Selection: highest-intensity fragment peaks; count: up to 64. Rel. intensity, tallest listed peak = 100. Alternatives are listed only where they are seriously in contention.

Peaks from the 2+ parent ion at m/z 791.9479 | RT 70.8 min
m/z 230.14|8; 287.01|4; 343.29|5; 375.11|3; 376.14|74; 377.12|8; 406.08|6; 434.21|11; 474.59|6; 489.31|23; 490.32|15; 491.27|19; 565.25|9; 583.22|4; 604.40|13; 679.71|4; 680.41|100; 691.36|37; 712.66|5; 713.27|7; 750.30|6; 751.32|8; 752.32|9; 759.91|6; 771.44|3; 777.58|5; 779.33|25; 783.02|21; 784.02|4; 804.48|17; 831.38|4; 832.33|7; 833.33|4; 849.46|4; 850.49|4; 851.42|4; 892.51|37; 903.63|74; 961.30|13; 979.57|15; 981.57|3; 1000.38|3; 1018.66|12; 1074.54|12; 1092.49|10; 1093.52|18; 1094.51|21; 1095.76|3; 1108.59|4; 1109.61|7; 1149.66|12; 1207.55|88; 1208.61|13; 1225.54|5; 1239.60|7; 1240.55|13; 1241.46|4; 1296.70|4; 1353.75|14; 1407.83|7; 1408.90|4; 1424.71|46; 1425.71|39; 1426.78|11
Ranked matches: {"(+229.16)-GFMDVISIDK(+229.16)": "99%"}
PTMs: a TMT 6/10/11-plex tag on the N-terminus and a TMT 6/10/11-plex tag on K10
Theoretical neutral mass: 1581.8842 Da
Precursor mass error: -1.9 ppm
Bonds covered: 9 of 9
From protein: Small ribosomal subunit protein eS4, X isoform (RPS4X, P62701)
Location: 85-94
Precursor neutral mass: 1581.881 Da
Cleavage: one end was not made by the enzyme
Ion assignments: y1 at 376.14; y2 at 491.27; y3 at 604.40; y4 at 691.36; y5 at 804.48; y6 at 903.63; y7 at 1018.66; y8 at 1149.66; y9 at 1296.70; b2 at 434.21; b3 at 565.25; b4 at 680.41; b5 at 779.33; b6 at 892.51; b7 at 979.57; b8 at 1092.49; b9 at 1207.55; b8-H2O at 1074.54; parent-H2O++ at 783.02; y1 M+1 at 377.12; b9 M+1 at 1208.61

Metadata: Organism of origin: Homo sapiens. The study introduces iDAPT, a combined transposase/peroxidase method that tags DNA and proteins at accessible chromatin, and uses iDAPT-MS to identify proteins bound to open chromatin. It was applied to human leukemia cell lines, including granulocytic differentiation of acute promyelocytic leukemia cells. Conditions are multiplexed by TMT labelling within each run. Sample conditions: material: nuclear lysate; extract: streptavidin enrichment of biotin-tagged chromatin proteins. Protein digestion was performed with trypsin. Instrument = LTQ Orbitrap; fragmentation = CID. Fragments were measured at unit resolution, so match them within 0.5 m/z.